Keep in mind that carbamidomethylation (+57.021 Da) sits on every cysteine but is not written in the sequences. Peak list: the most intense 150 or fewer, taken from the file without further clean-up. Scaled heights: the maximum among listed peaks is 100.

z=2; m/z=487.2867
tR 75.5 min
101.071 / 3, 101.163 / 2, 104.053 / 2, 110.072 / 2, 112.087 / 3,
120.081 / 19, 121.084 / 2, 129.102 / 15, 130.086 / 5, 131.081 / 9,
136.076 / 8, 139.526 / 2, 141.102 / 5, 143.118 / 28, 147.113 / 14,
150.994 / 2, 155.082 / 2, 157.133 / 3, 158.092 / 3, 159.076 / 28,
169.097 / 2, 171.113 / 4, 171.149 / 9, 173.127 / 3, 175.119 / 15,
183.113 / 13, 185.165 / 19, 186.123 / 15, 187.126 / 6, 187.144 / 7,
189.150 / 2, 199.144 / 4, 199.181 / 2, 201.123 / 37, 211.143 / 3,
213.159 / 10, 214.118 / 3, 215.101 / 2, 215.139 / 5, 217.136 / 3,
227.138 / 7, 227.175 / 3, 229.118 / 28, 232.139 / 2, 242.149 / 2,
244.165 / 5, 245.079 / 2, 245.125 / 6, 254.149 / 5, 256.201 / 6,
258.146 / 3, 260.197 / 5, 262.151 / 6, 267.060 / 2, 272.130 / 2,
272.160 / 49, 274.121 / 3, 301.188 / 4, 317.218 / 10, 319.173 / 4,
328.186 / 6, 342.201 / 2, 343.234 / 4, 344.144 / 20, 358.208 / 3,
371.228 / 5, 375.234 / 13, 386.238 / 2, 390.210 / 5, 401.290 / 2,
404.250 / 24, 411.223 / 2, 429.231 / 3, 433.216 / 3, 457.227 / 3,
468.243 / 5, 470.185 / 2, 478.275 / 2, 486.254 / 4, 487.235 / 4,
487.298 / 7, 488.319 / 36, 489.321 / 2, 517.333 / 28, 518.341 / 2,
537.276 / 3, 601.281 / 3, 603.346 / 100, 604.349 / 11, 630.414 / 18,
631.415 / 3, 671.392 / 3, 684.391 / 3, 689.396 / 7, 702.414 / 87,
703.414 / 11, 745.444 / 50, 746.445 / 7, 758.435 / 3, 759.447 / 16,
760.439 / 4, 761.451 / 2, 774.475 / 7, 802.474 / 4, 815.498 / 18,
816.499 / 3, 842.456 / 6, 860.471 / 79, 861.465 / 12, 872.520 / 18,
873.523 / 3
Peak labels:
860.471: y_8
745.444: y_7
201.123: a_2
517.333: y_5
229.118: b_2
404.250: y_4
344.144: b_3
630.414: y_6
129.102: y_1-H2O
147.113: y_1
317.218: y_3
746.445: y_7 13C
842.456: y_8-H2O
371.228: int ILSG
130.086: y_1-NH3
260.197: y_2
429.231: a_4
457.227: b_4
631.415: y_6 13C
258.146: int LSG
518.341: y_5 13C
478.275: p-H2O^2
342.201: int DIL
386.238: y_4-H2O
Interpretation: IDDILSGLK, probability 65%; or TGLVDIISR, probability 25%
The evidence is split between these peptides.

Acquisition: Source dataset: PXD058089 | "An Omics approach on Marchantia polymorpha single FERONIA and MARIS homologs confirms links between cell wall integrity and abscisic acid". Taxonomy: Marchantia polymorpha. The sample: run type: fraction series; material: thallus with rhizoids; pooled conditions: Tak-1, Tak-2, Mpfer-1, Mpmri-1; extract: strong cation exchange fractionation; fraction: SCX fraction 7. The proteins underwent trypsin digestion. The fragmentation method was HCD, and the measurements were made on Q Exactive Plus.